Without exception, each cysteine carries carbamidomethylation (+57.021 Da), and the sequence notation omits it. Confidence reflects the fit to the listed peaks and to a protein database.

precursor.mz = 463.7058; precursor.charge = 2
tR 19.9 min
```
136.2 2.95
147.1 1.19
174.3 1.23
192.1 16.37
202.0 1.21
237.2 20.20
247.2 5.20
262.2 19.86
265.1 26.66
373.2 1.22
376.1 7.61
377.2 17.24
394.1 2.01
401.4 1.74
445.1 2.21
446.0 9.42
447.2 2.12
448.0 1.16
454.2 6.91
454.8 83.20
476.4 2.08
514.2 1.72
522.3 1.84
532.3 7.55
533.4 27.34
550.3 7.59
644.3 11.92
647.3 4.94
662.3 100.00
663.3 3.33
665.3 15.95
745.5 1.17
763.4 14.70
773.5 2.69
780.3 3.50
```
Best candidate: YTEGVN[+0.9840]DK
Assignment confidence: 0.99
Monoisotopic mass: 925.4029 Da
Precursor mass error: -6.3 ppm
Bonds covered: 7 of 7
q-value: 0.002
Assigned peaks: y1 +K (147.1), y2 +D (262.2), y3 +N[+0.9840] (377.2), y4 +V (476.4), y5 +G (533.4), y6 +E (662.3), y7 +T (763.4), b2 +YT (265.1), b3 +E (394.1), b5 +GV (550.3), b6 +N[+0.9840] (665.3), b7 +D (780.3), y6-H2O (644.3), b2-H2O (247.2), b3-H2O (376.1), b5-H2O (532.3), b6-H2O (647.3), a2 (237.2), prec-H2O++ (454.8), y6 isotope (663.3)

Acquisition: Taxonomy: Arabidopsis thaliana. The study examines autophosphorylation sites of recombinant Arabidopsis phototropin2 (Phot2). Wild-type Phot2 or a kinase-dead derivative (Phot2-DN) was incubated with ATP under different conditions, such as blue light or darkness, and then analysed for phosphorylation. Recorded for this sample: material: recombinant phototropin2 protein; genotype: kinase-dead Phot2 (Phot2-DN). The sample was digested using trypsin. Fragment spectra were generated by CID and measured on LTQ Orbitrap. MS2 resolution: low (0.5 m/z tolerance).